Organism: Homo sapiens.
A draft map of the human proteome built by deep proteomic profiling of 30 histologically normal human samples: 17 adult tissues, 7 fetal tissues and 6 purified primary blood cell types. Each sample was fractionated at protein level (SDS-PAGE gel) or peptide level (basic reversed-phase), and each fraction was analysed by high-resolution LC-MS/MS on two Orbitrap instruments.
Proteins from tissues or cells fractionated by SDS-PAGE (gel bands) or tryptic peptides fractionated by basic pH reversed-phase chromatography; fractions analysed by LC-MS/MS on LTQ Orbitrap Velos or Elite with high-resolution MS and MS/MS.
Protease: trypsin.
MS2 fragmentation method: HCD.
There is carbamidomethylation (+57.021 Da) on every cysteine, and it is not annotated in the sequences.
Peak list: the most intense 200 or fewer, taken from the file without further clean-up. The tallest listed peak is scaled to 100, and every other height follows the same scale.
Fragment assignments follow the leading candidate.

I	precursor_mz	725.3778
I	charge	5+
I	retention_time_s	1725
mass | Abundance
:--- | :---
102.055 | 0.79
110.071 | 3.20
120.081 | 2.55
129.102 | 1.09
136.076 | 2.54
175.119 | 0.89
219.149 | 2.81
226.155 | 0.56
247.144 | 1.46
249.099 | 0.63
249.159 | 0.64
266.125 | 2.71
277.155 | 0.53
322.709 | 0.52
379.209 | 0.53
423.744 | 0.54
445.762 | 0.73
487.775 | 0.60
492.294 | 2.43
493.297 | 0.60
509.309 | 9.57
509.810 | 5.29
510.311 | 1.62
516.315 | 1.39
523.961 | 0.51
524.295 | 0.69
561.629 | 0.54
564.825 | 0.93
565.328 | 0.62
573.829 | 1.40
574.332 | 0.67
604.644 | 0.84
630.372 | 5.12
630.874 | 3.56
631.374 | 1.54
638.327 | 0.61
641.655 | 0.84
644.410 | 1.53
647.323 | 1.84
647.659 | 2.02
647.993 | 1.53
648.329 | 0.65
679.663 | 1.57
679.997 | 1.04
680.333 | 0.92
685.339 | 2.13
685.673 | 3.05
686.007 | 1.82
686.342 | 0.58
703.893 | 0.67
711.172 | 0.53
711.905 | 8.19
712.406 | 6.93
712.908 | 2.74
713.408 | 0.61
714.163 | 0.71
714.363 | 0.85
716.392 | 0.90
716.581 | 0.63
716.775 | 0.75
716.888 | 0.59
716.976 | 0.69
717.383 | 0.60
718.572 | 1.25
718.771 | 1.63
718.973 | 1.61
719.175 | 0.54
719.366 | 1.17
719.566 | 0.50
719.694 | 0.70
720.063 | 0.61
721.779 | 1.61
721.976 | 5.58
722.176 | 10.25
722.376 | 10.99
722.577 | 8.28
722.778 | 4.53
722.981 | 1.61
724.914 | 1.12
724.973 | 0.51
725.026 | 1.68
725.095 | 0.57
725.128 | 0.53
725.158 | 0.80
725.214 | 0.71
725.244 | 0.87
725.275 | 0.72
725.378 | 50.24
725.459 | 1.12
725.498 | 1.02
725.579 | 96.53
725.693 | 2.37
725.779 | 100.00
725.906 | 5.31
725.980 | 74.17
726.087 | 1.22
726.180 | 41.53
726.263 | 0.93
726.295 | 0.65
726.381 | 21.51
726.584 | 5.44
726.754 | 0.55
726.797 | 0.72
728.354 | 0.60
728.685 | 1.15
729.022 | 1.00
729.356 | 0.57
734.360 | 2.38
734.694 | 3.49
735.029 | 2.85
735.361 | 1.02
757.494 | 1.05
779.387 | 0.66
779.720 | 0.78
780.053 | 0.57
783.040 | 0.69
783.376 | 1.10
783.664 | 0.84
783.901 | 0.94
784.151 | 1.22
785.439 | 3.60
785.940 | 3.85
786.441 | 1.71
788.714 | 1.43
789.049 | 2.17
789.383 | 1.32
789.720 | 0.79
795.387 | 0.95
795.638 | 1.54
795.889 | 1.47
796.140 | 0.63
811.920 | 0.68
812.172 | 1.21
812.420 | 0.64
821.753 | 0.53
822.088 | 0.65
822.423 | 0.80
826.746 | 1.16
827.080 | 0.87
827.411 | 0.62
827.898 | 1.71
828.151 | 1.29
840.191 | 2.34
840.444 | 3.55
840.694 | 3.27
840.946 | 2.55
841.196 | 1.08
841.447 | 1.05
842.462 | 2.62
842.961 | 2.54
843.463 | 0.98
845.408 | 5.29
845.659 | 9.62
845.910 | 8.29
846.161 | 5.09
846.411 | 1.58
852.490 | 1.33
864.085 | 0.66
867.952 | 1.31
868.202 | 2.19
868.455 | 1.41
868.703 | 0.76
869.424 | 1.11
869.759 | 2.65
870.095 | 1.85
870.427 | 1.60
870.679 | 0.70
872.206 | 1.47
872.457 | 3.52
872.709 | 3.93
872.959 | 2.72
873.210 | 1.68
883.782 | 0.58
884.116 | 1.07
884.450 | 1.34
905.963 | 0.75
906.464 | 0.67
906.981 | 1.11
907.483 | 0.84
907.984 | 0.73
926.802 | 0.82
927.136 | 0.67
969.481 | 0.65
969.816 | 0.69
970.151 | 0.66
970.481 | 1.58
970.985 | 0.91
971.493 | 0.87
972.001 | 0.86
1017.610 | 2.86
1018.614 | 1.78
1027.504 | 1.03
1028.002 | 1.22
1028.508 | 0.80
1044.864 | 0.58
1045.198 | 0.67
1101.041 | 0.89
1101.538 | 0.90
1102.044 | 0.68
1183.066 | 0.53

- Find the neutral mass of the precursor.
  3621.853 Da [(m/z − 1.00728) × 5].

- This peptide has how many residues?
  It contains 28 residues.

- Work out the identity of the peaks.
  175.119 y1 +R, 516.315 y4 +EVI, 644.410 y5 +K, 322.709 y5^2+, 757.494 y6 +L, 1017.610 y8 +PY, 509.309 y8^2+, 573.829 y9^2+ +E, 630.372 y10^2+ +L, 711.905 y11^2+ +Y, 785.439 y12^2+ +F, 523.961 y12^3+, 842.462 y13^2+ +N, 906.981 y14^2+ +E, 821.753 y19^3+, 883.782 y20^3+ +W, 969.481 y22^3+ +EQ, 266.125 b2 +HQ, 379.209 b3 +I, 492.294 b4 +L, 423.744 b7^2+ +PKE, 487.775 b8^2+ +Q, 905.963 b14^2+, 970.481 b15^2+ +E, 647.323 b15^3+, 1027.504 b16^2+ +N, 685.339 b16^3+, 1101.041 b17^2+ +F, 734.360 b17^3+, 788.714 b18^3+ +Y, 869.424 b20^3+ +LE, 564.825 y9-H2O^2+, 249.099 b2-NH3, 721.779 prec-H2O^5+, 721.976 prec-NH3^5+, 725.378 prec^5+, 102.055 imm(E), 110.071 imm(H), 120.081 imm(F), 136.076 imm(Y), 493.297 b4 M+1, 509.810 y8^2+ M+1, 510.311 y8^2+ M+2, 524.295 y12^3+ M+1, 565.328 y9-H2O^2+ M+1, 574.332 y9^2+ M+1, 630.874 y10^2+ M+1, 631.374 y10^2+ M+2, 647.659 b15^3+ M+1, 647.993 b15^3+ M+2, 648.329 b15^3+ M+3, 685.673 b16^3+ M+1, 686.007 b16^3+ M+2, 686.342 b16^3+ M+3, 712.406 y11^2+ M+1, 712.908 y11^2+ M+2, 713.408 y11^2+ M+3, 722.176 prec-NH3^5+ M+1, 722.376 prec-NH3^5+ M+2, 722.577 prec-NH3^5+ M+3, 725.579 prec^5+ M+1, 725.779 prec^5+ M+2, 725.980 prec^5+ M+3, 734.694 b17^3+ M+1, 735.029 b17^3+ M+2, 735.361 b17^3+ M+3, 785.940 y12^2+ M+1, 786.441 y12^2+ M+2, 789.049 b18^3+ M+1, 789.383 b18^3+ M+2, 789.720 b18^3+ M+3, 822.088 y19^3+ M+1, 822.423 y19^3+ M+2, 842.961 y13^2+ M+1, 843.463 y13^2+ M+2, 869.759 b20^3+ M+1, 870.095 b20^3+ M+2, 870.427 b20^3+ M+3, 884.116 y20^3+ M+1, 884.450 y20^3+ M+2, 906.464 b14^2+ M+1, 907.483 y14^2+ M+1, 907.984 y14^2+ M+2, 969.816 y22^3+ M+1, 970.151 y22^3+ M+2, 970.985 b15^2+ M+1, 971.493 b15^2+ M+2, 972.001 b15^2+ M+3, 1018.614 y8 M+1, 1028.002 b16^2+ M+1, 1028.508 b16^2+ M+2, 1101.538 b17^2+ M+1, 1102.044 b17^2+ M+2

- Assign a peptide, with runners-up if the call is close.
  HQILPKEQWTKYEEENFYLEPYLKEVIR
Chance of being right: 0.99

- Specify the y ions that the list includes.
  y1, y4, y5, y6, y8, y9, y10, y11, y12, y13, y14, y19, y20 and y22.

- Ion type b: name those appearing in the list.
  b2, b3, b4, b7, b8, b14, b15, b16, b17, b18 and b20.

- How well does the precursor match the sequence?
  Using the theoretical m/z of 725.3774, one obtains an error of +0.5 ppm.

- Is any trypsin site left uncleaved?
  Yes: after K6, K11 and K24 (3 in all).